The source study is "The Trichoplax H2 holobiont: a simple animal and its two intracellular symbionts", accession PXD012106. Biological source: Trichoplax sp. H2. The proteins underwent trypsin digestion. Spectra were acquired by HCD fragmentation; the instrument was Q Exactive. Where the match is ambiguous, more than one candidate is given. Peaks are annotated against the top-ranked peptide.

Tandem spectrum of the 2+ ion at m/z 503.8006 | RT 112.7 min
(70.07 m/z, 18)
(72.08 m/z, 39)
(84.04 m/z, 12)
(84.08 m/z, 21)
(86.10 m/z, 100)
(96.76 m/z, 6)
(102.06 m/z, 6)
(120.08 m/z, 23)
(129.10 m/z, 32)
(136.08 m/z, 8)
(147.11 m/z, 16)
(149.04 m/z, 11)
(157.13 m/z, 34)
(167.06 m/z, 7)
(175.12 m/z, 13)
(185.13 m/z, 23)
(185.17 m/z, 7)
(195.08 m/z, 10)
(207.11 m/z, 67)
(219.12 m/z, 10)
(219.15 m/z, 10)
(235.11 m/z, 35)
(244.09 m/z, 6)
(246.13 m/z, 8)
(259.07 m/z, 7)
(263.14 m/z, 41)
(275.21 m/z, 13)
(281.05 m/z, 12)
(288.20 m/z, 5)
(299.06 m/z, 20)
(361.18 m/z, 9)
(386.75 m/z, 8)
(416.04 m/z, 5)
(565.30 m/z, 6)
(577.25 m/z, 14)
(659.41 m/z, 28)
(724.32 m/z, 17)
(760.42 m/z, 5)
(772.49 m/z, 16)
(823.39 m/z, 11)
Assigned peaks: 72.08 (imm. V) | 84.08 (imm. K-17) | 86.10 (imm. L/I) | 120.08 (imm. F) | 129.10 (y1-18) | 147.11 (y1) | 207.11 (a2) | 235.11 (b2) | 275.21 (y2) | 386.75 (y7^2+) | 659.41 (y6) | 772.49 (y7)
Suggested sequence: SFIGVIDKK [0.95]
Mods: none | Molecular formula: C47H79N11O13 | Precursor error: +0.8 ppm | Matched intensity: 54% | Cleavages seen: 4 of 8 | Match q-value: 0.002 | Measured neutral mass: 1005.587 Da | Order not shown by the fragments: S1-F2, G4-D7